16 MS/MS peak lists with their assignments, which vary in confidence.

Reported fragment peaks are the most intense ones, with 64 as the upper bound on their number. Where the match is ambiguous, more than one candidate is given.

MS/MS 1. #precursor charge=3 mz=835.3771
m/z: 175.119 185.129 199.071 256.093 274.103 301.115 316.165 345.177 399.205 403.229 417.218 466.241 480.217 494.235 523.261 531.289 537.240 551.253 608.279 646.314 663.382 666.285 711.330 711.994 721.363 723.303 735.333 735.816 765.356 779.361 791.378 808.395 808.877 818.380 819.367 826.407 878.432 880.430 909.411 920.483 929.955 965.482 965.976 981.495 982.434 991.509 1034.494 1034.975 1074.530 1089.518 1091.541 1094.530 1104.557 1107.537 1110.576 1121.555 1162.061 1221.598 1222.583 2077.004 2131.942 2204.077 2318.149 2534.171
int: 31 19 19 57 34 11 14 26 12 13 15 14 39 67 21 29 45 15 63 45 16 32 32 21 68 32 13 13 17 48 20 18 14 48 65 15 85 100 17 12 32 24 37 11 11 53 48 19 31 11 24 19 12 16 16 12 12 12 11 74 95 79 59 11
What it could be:
- DTGVPAFTVM(ox)SC(cam)DNLPHN(deam)GEVAR, probability 0.90
Elemental formula: C104H162N30O38S2; Error: -0.5 ppm; Bond coverage: 9 of 22; Measured neutral mass: 2503.109 Da; Residues whose order the peaks leave open: D1-G3, P5-A6, F7-M10, S11-C12, D13-L15, P16-H17, G19-A22
Explained peaks: 175.12 y1 | 199.07 b2-18 | 256.09 b3-18 | 274.10 b3 | 316.17 int. PAF | 531.29 y5 | 646.31 y6 | 735.33 y13^2 | 765.36 y7-18 | 880.43 y8 | 982.43 y17^2 | 1222.58 y11 | 2131.94 y19

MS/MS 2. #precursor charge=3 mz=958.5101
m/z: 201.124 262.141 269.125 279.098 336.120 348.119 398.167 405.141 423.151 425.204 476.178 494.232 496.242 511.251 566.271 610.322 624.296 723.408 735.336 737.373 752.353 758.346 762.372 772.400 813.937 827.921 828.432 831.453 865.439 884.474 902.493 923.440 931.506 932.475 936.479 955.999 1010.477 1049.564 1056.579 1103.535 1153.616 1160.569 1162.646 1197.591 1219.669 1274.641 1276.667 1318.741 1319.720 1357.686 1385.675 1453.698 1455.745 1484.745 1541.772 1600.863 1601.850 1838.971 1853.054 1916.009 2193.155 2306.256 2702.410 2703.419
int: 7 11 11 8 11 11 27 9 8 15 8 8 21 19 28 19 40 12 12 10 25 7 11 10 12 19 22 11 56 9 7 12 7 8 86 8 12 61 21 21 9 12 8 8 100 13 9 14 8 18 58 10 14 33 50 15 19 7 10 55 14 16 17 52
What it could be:
- VAPGNELVIAHGN(deam)GPQVGLLALQGAAYDK, probability 0.85
- VAPGNELVIAHGNGPQ(deam)VGLLALQGAAYDK, probability 0.10
The fragments leave the site open.
Elemental formula: C128H205N35O40; Error: +0.1 ppm; Bond coverage: 15 of 28; Source protein: Carbamate kinase (arcC, P13982); Measured neutral mass: 2872.508 Da; Residues whose order the peaks leave open: V1-A2, P3-E6, V8-N13, G14-Q16, G24-A25, D28-K29
Explained peaks for the leading candidate: 262.14 y2 | 269.13 int. PGN | 279.10 int. YD | 398.17 int. PGNE | 425.20 y3 | 496.24 y4 | 511.25 int. PGNEL | 610.32 int. PGNELV | 624.30 y6 | 735.34 y7-17 | 752.35 y7 | 827.92 b17^2 | 865.44 y8 | 936.48 y9 | 1049.56 y10 | 1153.62 y23^2 | 1162.65 y11 | 1219.67 y12 | 1318.74 y13 | 1600.86 y16 | 2193.16 y22 | 2306.26 y23 | 2703.42 y27

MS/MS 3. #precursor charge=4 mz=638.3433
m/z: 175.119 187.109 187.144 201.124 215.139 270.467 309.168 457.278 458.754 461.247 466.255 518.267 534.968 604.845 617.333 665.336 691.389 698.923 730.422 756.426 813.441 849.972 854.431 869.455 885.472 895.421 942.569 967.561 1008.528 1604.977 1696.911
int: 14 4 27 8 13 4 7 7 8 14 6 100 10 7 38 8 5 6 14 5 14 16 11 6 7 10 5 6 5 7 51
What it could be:
- TALK(carb)DAGLDVSDIHEVILVGGQTR, probability 0.20
- (carb)-TALKDAGLDVSDIHEVILVGGQTR, probability 0.15
The fragments leave the site open.
Measured neutral mass: 2549.344 Da
Explained peaks for the leading candidate: 175.12 y1 | 187.11 int. VS | 309.17 y6^2 | 457.28 b4 | 461.25 y4 | 518.27 y5 | 604.85 y11^2 | 617.33 y6 | 730.42 y7 | 813.44 b8 | 854.43 b16^2 | 869.46 y16^2 | 942.57 y9 | 1008.53 b19-17^2

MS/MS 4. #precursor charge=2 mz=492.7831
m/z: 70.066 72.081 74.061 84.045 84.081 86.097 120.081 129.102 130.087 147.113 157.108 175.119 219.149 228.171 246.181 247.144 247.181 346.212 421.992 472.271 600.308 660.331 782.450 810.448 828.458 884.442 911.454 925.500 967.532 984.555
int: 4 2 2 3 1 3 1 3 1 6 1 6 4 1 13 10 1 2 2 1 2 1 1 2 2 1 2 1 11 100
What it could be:
- RAVE(cam)SPLR, probability 0.35
Measured neutral mass: 983.552 Da
Explained peaks: 70.07 imm(P) | 72.08 imm(V) | 86.10 imm(L/I) | 157.11 y1-18 | 175.12 y1 | 600.31 b5 | 782.45 a7 | 810.45 b7 | 828.46 y7 | 984.56 prec

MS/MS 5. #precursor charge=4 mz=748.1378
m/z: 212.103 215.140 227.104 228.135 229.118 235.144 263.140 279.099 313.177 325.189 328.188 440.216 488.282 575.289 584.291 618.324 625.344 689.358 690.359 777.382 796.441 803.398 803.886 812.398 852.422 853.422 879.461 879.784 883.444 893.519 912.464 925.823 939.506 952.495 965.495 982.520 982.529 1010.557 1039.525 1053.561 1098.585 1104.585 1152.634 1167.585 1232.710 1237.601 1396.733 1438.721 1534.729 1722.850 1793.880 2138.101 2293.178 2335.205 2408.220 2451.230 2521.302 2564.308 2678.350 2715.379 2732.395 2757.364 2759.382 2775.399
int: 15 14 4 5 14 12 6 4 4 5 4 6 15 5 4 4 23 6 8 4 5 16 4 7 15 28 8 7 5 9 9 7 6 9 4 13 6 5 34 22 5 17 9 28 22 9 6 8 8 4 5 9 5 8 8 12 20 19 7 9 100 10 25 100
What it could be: unknown
Measured neutral mass: 2988.522 Da

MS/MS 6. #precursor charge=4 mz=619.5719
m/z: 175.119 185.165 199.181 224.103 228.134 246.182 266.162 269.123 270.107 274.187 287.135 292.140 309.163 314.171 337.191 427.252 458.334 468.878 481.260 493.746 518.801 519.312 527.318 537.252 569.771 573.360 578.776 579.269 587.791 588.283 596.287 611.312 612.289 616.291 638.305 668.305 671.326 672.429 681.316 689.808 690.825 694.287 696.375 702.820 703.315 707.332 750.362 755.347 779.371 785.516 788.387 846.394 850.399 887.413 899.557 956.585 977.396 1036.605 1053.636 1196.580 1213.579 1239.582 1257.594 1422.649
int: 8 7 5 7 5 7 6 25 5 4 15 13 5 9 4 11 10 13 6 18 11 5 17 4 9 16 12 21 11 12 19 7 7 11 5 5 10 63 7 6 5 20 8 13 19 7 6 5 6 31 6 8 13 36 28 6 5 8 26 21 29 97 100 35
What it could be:
- K(carb)HASEPGHVSTTM(ox)PGNIVDVLVK, probability 0.55
- (carb)-KHASEPGHVSTTM(ox)PGNIVDVLVK, probability 0.35
The fragments leave the site open.
Measured neutral mass: 2474.258 Da
Explained peaks for the leading candidate: 228.13 int. NI | 246.18 y2 | 269.12 int. PGN | 292.14 b2-17 | 309.16 b2 | 314.17 int. VDV | 458.33 y4 | 493.75 b9^2 | 518.80 y10-17^2 | 527.32 y10^2 | 537.25 b10^2 | 573.36 y5 | 578.78 b11-18^2 | 579.27 b11-17^2 | 587.79 b11^2 | 596.29 b5 | 638.31 b12^2 | 672.43 y6 | 702.82 b13-18^2 | 703.32 b13-17^2 | 750.36 b7 | 785.52 y7 | 887.41 b8 | 899.56 y8 | 956.59 y9 | 1036.61 y10-17 | 1053.64 y10 | 1257.59 b12-18 | 1422.65 b13

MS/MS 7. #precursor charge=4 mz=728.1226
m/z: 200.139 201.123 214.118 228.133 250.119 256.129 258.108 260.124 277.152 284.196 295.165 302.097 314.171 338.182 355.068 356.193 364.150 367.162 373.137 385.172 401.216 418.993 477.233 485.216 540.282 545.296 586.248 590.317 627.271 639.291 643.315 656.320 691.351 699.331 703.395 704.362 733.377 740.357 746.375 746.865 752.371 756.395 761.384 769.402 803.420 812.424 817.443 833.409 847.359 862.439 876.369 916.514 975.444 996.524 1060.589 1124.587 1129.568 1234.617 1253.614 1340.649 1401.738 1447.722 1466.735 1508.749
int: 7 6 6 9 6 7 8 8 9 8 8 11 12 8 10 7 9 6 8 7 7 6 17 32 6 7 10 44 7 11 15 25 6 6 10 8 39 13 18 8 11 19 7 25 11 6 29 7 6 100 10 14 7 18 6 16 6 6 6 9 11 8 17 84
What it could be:
- LAEYLIGGVAADDLPASEGANILK(carb)M(ox)YR, probability 0.90
Elemental formula: C128H205N33O42S; Error: -0.9 ppm; Bond coverage: 15 of 26; Source protein: Arginine deiminase (arcA, P13981); Measured neutral mass: 2908.461 Da; Residues whose order the peaks leave open: L1-E3, A10-L14, P15-A16, G19-A20, N21-I22, Y26-R27
Explained peaks: 200.14 int. NI-28 | 214.12 int. GGV | 228.13 int. NI | 256.13 int. PAS | 258.11 int. AAD | 277.15 int. YL | 284.20 int. LIG | 302.10 int. ADD | 314.17 b3 | 338.18 y2 | 356.19 int. GANI | 364.15 int. AEY | 373.14 int. AADD | 385.17 int. PASE | 477.23 b4 | 485.22 y3 | 590.32 b5 | 639.29 y4-17 | 656.32 y4 | 703.40 b6 | 752.37 y5-17 | 769.40 y5 | 817.44 b8 | 916.51 b9 | 996.52 y7 | 1060.59 y9-64 | 1124.59 y9 | 1253.61 y10 | 1340.65 y11 | 1401.74 b14 | 1508.75 y13

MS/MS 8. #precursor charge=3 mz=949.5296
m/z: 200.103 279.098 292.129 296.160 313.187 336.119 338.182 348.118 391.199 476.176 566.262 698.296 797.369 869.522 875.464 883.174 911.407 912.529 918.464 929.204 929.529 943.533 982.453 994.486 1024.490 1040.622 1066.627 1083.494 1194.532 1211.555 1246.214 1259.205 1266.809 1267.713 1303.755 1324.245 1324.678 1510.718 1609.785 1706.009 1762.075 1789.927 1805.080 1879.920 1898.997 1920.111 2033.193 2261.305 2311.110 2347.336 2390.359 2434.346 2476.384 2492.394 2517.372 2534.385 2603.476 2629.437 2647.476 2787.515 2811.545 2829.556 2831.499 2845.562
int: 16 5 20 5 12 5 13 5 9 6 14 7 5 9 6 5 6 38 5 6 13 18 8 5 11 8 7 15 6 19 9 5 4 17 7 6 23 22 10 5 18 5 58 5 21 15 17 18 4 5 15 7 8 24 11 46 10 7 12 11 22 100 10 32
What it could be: unassigned
Measured neutral mass: 2845.567 Da

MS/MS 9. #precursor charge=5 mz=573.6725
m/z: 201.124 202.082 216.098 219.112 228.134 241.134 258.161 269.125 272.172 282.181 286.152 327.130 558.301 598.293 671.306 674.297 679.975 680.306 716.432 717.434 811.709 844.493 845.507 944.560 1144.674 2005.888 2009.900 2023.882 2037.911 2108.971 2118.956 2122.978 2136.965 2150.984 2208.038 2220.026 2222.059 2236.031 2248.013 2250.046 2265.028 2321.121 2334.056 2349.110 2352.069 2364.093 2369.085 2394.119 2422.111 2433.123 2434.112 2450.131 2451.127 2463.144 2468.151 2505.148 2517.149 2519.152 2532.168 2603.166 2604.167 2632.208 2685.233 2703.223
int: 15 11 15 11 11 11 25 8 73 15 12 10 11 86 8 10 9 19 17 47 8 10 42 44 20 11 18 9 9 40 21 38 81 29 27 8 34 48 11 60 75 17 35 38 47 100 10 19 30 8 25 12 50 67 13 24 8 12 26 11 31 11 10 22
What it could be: unidentified
Measured neutral mass: 2863.326 Da

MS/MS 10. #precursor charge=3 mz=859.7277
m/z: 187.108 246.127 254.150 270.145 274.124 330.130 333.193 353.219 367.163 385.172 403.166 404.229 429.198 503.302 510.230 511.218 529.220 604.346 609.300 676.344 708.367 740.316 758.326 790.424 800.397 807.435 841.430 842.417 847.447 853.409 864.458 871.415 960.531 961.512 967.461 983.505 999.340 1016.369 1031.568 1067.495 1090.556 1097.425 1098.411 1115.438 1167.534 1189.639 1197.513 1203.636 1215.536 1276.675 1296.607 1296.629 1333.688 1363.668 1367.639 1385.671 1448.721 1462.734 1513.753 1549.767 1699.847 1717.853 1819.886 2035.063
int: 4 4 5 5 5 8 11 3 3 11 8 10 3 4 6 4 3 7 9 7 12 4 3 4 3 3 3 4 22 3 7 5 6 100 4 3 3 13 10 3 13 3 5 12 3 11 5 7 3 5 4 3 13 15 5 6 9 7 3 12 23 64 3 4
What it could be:
- EQWD(cam)DGNNVVC(cam)LEPGVVVGYDR, probability 0.25
- EQWDD(cam)GNNVVC(cam)LEPGVVVGYDR, probability 0.25
- (cam)-EQWDDGNNVVC(cam)LEPGVVVGYDR, probability 0.15
- E(cam)QWDDGNNVVC(cam)LEPGVVVGYDR, probability 0.05
The fragments leave the site open.
Measured neutral mass: 2576.161 Da
Explained peaks for the leading candidate: 246.13 int. C(cam)L-28 | 254.15 int. PGV | 274.12 int. C(cam)L | 353.22 int. PGVV | 403.17 int. C(cam)LE | 510.23 y4 | 609.30 y5 | 708.37 y6 | 807.44 y7 | 864.46 y8 | 961.51 y9 | 999.34 b8-17 | 1016.37 b8 | 1067.50 y19^2 | 1090.56 y10 | 1097.43 b9-18 | 1098.41 b9-17 | 1115.44 b9 | 1203.64 y11 | 1363.67 y12 | 1462.73 y13

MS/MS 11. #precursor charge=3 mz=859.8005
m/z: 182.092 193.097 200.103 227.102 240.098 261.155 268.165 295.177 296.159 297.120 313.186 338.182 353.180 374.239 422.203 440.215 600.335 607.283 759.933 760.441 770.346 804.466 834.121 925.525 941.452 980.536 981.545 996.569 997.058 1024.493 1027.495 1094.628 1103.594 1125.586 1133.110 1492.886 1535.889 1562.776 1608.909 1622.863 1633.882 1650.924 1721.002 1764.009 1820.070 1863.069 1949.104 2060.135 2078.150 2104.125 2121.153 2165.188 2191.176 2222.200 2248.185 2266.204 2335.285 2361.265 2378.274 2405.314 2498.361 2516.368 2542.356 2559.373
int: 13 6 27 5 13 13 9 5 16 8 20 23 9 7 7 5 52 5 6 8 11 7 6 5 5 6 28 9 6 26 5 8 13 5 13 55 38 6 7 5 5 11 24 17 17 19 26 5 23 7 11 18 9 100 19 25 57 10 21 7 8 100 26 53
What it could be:
- QAIGSEEVIDVRPADLIK(carb)PELNK, probability 0.85
Elemental formula: C112H189N31O38; Error: -0.5 ppm; Bond coverage: 11 of 22; Measured neutral mass: 2576.380 Da; Residues whose order the peaks leave open: Q1-A2, G4-S5, V11-K18, P19-E20, N22-K23
Explained peaks: 182.09 b2-18 | 200.10 b2 | 261.16 y2 | 295.18 b3-18 | 296.16 b3-17 | 313.19 b3 | 353.18 b4-17 | 374.24 y3 | 440.22 b5-17 | 600.34 y5 | 759.93 y13-17^2 | 760.44 y13-17^2 isotope | 980.54 b18-18^2 | 996.57 y17^2 | 1024.49 b10-18 | 1094.63 y9-18 | 1133.11 y20^2 | 1535.89 y13 | 1562.78 b15-18 | 1633.88 y14-17 | 1650.92 y14 | 1764.01 y15 | 1863.07 y16 | 2104.13 y18-17 | 2121.15 y18 | 2191.18 y19-17 | 2248.19 y20-17 | 2361.27 y21-17 | 2378.27 y21

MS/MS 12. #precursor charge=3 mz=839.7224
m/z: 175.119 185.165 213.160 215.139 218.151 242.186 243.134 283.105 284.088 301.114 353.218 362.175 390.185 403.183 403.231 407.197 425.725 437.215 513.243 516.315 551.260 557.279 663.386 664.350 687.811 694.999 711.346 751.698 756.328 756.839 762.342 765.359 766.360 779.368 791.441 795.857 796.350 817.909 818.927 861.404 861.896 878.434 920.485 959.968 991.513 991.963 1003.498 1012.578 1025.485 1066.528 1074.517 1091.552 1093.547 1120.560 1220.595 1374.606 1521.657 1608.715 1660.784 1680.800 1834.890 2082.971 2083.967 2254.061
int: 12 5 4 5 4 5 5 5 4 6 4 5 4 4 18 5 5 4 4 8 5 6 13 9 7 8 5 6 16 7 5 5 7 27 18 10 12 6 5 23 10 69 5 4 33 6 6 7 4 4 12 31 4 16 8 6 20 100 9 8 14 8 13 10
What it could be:
- LC(triox)GLTM(ox)LLPHGYEGQGPEHSSAR, probability 0.35
Measured neutral mass: 2516.145 Da
Explained peaks: 175.12 y1 | 362.18 int. LTM(ox) | 513.24 y10^2 | 557.28 y5 | 687.81 y13^2 | 751.70 y21^3 | 765.36 y7-18 | 795.86 y15-18^2 | 861.40 y16^2 | 1025.49 y10 | 1374.61 y13 | 1608.72 y15 | 1834.89 y17 | 2082.97 y19 | 2083.97 y19 isotope

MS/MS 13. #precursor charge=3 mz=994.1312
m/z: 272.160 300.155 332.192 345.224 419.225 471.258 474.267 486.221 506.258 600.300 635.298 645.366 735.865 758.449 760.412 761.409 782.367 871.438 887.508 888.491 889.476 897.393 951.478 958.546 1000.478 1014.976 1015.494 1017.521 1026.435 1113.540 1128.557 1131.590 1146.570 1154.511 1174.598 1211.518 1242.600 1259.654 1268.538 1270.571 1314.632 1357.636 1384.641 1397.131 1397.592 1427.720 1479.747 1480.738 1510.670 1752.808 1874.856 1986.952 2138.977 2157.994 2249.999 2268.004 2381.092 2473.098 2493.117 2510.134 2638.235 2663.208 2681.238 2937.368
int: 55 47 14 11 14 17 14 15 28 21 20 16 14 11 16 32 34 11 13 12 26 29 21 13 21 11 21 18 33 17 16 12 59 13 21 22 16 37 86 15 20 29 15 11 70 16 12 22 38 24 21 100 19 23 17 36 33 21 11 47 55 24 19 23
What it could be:
- LEK(succ)EIETYHNLLEGGQEDFESSGAGK, probability 0.90
Elemental formula: C128H194N32O50; Error: +3.2 ppm; Bond coverage: 18 of 25; Source protein: Keratin, type I cytoskeletal 9 (KRT9, P35527); Measured neutral mass: 2979.372 Da; Residues whose order the peaks leave open: L1-K3, T7-Y8, H9-N10, G23-K26
Explained peaks: 300.16 int. LEG | 332.19 y4 | 419.23 y5 | 506.26 y6 | 635.30 y7 | 735.87 b11^2 | 782.37 y8 | 897.39 y9 | 1026.44 y10 | 1154.51 y11 | 1211.52 y12 | 1268.54 y13 | 1357.64 b10 | 1397.59 y14 | 1510.67 y15 | 1874.86 y18 | 2138.98 y20 | 2250.00 y21-18 | 2268.00 y21 | 2381.09 y22 | 2493.12 y23-17 | 2510.13 y23

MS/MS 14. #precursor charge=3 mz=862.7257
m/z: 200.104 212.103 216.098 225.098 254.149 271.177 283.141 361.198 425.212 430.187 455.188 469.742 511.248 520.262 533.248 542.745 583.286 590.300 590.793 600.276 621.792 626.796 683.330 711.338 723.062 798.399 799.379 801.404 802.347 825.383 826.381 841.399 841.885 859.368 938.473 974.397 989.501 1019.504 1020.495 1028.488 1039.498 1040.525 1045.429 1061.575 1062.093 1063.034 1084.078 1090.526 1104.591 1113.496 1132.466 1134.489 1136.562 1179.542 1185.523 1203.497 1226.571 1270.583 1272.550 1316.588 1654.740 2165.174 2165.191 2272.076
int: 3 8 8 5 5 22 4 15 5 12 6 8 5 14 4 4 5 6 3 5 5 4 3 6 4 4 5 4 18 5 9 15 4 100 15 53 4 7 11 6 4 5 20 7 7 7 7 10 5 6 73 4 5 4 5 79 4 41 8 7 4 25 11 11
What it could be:
- SHTVSAQGGITC(cam)AIASADPNDD(cam)WR, probability 0.70
Measured neutral mass: 2585.155 Da
Explained peaks: 200.10 int. AQ | 212.10 int. PN | 225.10 b2 | 283.14 b6-18^2 | 361.20 y2 | 425.21 b4 | 430.19 y6^2 | 469.74 b10^2 | 511.25 b11-18^2 | 520.26 b11^2 | 533.25 y3 | 583.29 b6 | 600.28 b12^2 | 626.80 b13-18^2 | 683.33 b14-18^2 | 711.34 b7 | 825.38 b9 | 859.37 y6 | 938.47 b10 | 974.40 y7 | 1045.43 y8 | 1113.50 b22^2 | 1132.47 y9 | 1203.50 y10 | 1270.58 b13 | 1316.59 y11

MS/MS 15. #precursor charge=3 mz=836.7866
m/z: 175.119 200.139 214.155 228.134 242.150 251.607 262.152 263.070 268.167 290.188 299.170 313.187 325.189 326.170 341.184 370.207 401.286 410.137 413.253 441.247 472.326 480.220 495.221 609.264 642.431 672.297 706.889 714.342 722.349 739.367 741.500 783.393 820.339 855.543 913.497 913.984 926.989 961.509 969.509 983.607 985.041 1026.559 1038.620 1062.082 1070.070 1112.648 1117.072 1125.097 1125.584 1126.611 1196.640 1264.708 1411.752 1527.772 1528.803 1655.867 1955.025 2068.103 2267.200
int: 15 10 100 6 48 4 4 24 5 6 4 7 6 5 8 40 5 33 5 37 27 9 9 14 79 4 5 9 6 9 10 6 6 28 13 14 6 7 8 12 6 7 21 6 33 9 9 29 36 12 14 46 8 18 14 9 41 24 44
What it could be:
- (cam)-ALQAIEGLKGDNEEQNVGIALLR, probability 0.75
Measured neutral mass: 2507.338 Da
Explained peaks: 175.12 y1 | 214.16 a2 | 242.15 b2 | 313.19 int. LQA | 370.21 b3 | 401.29 y3 | 413.25 a4 | 441.25 b4 | 472.33 y4 | 642.43 y6 | 741.50 y7 | 855.54 y8 | 913.50 y17^2 | 969.51 y18-17^2 | 983.61 y9 | 1070.07 y20^2 | 1112.65 y10 | 1125.10 y21-18^2 | 1125.58 y21-17^2 | 1527.77 y14 | 1655.87 y15 | 1955.03 y18 | 2068.10 y19 | 2267.20 y21

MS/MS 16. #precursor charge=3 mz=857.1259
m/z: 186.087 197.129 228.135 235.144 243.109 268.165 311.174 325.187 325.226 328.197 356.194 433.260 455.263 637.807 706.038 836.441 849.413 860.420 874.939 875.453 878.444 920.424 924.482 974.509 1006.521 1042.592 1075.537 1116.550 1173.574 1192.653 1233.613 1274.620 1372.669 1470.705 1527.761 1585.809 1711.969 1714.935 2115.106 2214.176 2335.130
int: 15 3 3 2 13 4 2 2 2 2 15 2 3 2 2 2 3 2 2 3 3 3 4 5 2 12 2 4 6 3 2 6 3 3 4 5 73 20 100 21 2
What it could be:
- NAGLVPAVVYGGDKE(cam)PQSVTLELR, probability 0.15
- NAGLVPAVVYGGD(cam)KEPQSVTLELR, probability 0.15
The fragments leave the site open.
Measured neutral mass: 2568.356 Da
Explained peaks for the leading candidate: 186.09 b2 | 197.13 int. VP | 243.11 b3 | 268.17 int. VPA | 328.20 a4 | 356.19 b4 | 455.26 b5 | 874.94 y15^2 | 924.48 y16^2 | 1042.59 y9 | 1192.65 y22^2 | 1527.76 b15 | 1585.81 y14 | 2115.11 y19 | 2214.18 y20

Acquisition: organism=Pseudomonas aeruginosa BWHPSA046. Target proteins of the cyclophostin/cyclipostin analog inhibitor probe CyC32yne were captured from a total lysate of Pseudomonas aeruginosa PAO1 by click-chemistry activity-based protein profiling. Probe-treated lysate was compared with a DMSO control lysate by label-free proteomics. Proteolysis: trypsin. Instrument | Q Exactive Plus. The software merged each recognised isotope cluster into one peak at charge 1.